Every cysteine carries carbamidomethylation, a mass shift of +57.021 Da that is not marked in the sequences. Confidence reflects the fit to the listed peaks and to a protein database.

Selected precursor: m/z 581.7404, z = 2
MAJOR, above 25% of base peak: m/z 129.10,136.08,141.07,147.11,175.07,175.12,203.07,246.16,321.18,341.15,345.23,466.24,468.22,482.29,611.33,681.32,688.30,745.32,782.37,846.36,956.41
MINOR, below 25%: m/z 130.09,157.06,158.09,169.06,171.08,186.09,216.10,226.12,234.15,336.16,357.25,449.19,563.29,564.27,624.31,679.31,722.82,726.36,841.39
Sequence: DSNTGGYM[+15.9949]SSK (near certain, 99%)
Molecular formula: C45H71N13O21S; Calculated monoisotopic mass: 1161.4608 Da; Error: +4.7 ppm; Share of listed intensity explained: 50%; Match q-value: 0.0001; Measured neutral mass: 1161.466 Da; Residues whose order the peaks leave open: D1-S2, G6-Y7
Annotated peaks:
147.11: y1
234.15: y2
321.18: y3
468.22: y4
688.30: y6
745.32: y7
846.36: y8
203.07: b2
129.10: y1-H2O
130.09: y1-NH3
681.32: y7-CH4SO
782.37: y8-CH4SO
175.07: a2
216.10: internal TGG
136.08: immonium Y

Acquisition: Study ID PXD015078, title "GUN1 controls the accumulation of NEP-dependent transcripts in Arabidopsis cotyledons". Organism: Arabidopsis thaliana. Conditions of this sample: strain: Col-0; genotype: wild type; material: seedlings (cotyledons); treatment: lincomycin; time: 6 days after sowing; extract: soluble protein fraction. The protease used was trypsin. Spectra were acquired on Q Exactive.